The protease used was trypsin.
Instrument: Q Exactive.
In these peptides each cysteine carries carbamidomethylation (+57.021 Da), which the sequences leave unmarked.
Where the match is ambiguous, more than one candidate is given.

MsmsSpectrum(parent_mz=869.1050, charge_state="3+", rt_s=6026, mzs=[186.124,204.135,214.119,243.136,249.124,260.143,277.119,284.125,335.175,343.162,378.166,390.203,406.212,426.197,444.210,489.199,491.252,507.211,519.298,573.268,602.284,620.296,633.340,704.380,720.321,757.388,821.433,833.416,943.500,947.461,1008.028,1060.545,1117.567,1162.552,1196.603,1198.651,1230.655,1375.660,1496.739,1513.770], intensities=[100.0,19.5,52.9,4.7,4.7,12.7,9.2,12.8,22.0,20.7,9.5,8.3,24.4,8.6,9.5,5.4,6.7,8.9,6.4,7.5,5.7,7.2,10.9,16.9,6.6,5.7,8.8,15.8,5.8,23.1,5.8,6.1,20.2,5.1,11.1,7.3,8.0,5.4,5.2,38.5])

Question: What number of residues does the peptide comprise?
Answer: 24 residues.

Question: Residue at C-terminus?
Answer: Residue: lysine (K).

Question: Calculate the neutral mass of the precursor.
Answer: 2604.293 Da = 3 × (m/z − 1.00728).

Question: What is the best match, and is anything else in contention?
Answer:
1) NVETFEIMKPADIGLNEANIAMGK (prob. 0.99)

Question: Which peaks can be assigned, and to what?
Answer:
  186.124 a2
  204.135 y2
  214.119 b2
  243.136 internal-EI
  249.124 internal-TF
  260.143 internal-MK
  277.119 internal-FE
  284.125 internal-PAD
  335.175 y3
  343.162 b3
  378.166 internal-ETF
  390.203 internal-FEI
  406.212 y4
  426.197 b4-H2O
  444.210 b4
  491.252 internal-TFEI
  507.211 internal-ETFE
  519.298 y5
  573.268 b5-H2O
  633.340 y6
  704.380 y7
  720.321 b6
  757.388 y15 2+
  821.433 y16 2+
  943.500 y18 2+
  947.461 y9
  1008.028 y19 2+
  1060.545 y10
  1117.567 y11
  1196.603 y22 2+
  1230.655 y12
  1375.660 b12
  1496.739 y15-NH3
  1513.770 y15

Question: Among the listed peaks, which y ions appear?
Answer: y2, y3, y4, y5, y6, y7, y9, y10, y11, y12, y15, y16, y18, y19 and y22.

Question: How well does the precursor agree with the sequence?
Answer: Calculation gives m/z 869.1049, hence an error of +0.2 ppm.

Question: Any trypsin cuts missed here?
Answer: No missed sites.